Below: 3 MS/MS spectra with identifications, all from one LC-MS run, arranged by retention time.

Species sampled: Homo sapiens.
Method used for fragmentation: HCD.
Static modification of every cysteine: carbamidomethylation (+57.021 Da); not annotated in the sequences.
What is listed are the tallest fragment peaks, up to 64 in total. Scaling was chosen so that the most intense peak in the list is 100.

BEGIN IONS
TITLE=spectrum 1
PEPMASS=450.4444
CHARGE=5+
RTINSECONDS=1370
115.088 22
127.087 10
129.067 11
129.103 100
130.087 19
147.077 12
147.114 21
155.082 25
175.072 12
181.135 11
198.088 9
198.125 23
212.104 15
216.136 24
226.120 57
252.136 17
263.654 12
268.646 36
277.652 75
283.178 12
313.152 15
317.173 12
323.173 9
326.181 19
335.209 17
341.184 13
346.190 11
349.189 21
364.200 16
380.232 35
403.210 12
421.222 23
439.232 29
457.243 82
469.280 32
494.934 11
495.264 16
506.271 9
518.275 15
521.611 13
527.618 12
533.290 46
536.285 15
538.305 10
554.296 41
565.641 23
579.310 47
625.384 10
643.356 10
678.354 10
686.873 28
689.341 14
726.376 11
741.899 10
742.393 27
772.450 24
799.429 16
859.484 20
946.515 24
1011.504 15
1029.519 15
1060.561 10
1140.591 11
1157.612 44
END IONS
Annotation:
- 127.087: internal-PG-CO
- 129.103: y1-H2O
- 130.087: y1-NH3
- 147.077: a2
- 147.114: y1
- 155.082: internal-PG
- 175.072: b2
- 198.125: internal-PQ-CO
- 212.104: internal-PN
- 216.136: internal-SK
- 226.120: internal-PQ
- 252.136: internal-PGP
- 268.646: b6-H2O++
- 277.652: b6++
- 283.178: internal-KPG
- 313.152: internal-PQS
- 317.173: b7-H2O++
- 323.173: internal-PPQ
- 326.181: b7++
- 349.189: internal-PGPP
- 380.232: internal-KPGP
- 439.232: b5-H2O
- 457.243: b5
- 469.280: y4
- 533.290: y14+++
- 536.285: b6-H2O
- 538.305: internal-PPQSK
- 554.296: b6
- 565.641: y15+++
- 579.310: y10++
- 625.384: y5
- 643.356: y11++
- 678.354: y12-NH3++
- 686.873: y12++
- 689.341: internal-PNSSFR
- 741.899: y13-H2O++
- 742.393: y13-NH3++
- 772.450: y6
- 799.429: y14++
- 859.484: y7
- 946.515: y8
- 1060.561: y9
- 1140.591: y10-NH3
- 1157.612: y10
Peptide matches:
- SSKPGPPPQSKPNSSFRPPQK	99%
PTMs: none
Calculated mass: 2247.1760 Da
Precursor error: +4.3 ppm

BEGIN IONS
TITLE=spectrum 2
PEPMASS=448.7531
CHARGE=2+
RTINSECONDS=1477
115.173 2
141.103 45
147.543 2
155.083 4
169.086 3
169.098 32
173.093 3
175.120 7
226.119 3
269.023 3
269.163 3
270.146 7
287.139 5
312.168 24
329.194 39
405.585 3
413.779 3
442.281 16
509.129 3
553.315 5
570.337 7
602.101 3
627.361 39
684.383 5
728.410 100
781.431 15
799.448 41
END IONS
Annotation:
- 141.103: a2
- 155.083: internal-PG
- 169.098: b2
- 173.093: internal-AT
- 175.120: y1
- 270.146: b3
- 287.139: internal-TGQ
- 312.168: y3-NH3
- 329.194: y3
- 442.281: y4
- 553.315: y5-NH3
- 570.337: y5
- 627.361: y6
- 728.410: y7
- 781.431: y8-H2O
- 799.448: y8
Peptide matches:
- PATGQLPGR	99%
PTMs: none
Calculated mass: 895.4876 Da
Precursor error: +4.5 ppm

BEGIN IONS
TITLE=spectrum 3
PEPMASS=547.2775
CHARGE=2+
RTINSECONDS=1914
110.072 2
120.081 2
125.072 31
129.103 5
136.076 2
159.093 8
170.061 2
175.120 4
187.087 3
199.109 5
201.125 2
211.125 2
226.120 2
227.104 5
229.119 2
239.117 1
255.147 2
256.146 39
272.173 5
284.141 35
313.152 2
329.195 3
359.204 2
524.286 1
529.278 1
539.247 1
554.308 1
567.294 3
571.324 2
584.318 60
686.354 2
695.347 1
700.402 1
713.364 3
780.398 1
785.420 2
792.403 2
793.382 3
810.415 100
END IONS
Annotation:
- 159.093: W immonium
- 175.120: y1
- 199.109: internal-PE-CO
- 226.120: internal-PQ
- 227.104: internal-PE
- 255.147: y2-NH3
- 256.146: a2
- 272.173: y2
- 284.141: b2
- 313.152: internal-PQS
- 359.204: y3
- 539.247: internal-PEPQS
- 567.294: y5-NH3
- 584.318: y5
- 695.347: y6-H2O
- 713.364: y6
- 792.403: y7-H2O
- 793.382: y7-NH3
- 810.415: y7
Peptide matches:
- PWPEPQSPR	99%
PTMs: none
Calculated mass: 1092.5352 Da
Precursor error: +4.8 ppm